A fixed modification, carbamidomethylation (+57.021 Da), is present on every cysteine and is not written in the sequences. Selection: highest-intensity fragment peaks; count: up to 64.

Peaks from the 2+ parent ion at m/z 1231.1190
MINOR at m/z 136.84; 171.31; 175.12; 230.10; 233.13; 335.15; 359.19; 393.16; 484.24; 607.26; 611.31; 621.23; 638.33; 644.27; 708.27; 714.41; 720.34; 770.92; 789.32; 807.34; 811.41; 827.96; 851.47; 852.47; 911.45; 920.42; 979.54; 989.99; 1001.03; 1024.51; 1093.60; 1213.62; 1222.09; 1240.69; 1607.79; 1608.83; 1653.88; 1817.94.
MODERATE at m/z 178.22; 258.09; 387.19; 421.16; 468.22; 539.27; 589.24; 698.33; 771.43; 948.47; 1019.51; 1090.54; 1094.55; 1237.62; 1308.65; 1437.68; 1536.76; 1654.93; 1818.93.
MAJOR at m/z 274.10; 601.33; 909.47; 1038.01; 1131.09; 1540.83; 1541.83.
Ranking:
1. SGEIPCPLAVEAFAAHLSYICR (90%)
Modifications: only the fixed ones | Chemical formula: C109H169N29O32S2 | Backbone bonds with an ion: 16 of 21 | Observed mass: 2460.223 Da | Residues whose order the peaks leave open: S1-E3, P7-L8, S18-I20
Matched peaks: {"175.12": "y1", "230.10": "int. PC-CO", "258.09": "int. PC", "274.10": "b3", "335.15": "y2", "359.19": "a4", "387.19": "b4", "468.22": "int. IPCP", "484.24": "b5", "539.27": "int. PCPLA", "638.33": "int. PCPLAV", "644.27": "b6", "698.33": "y5", "811.41": "y6", "909.47": "y16 2+", "948.47": "y7", "1019.51": "y8", "1024.51": "b10", "1038.01": "y18 2+", "1090.54": "y9", "1094.55": "y19 2+", "1222.09": "p-H2O 2+", "1237.62": "y10", "1308.65": "y11", "1437.68": "y12", "1536.76": "y13", "1607.79": "y14", "1817.94": "y16"}

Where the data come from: Experimental condition: run type: standard; material: synthetic tryptic peptide pool. The peptide ions were fragmented by HCD; the mass spectrometer was Orbitrap Fusion ETD. Origin: chemical peptide synthesis.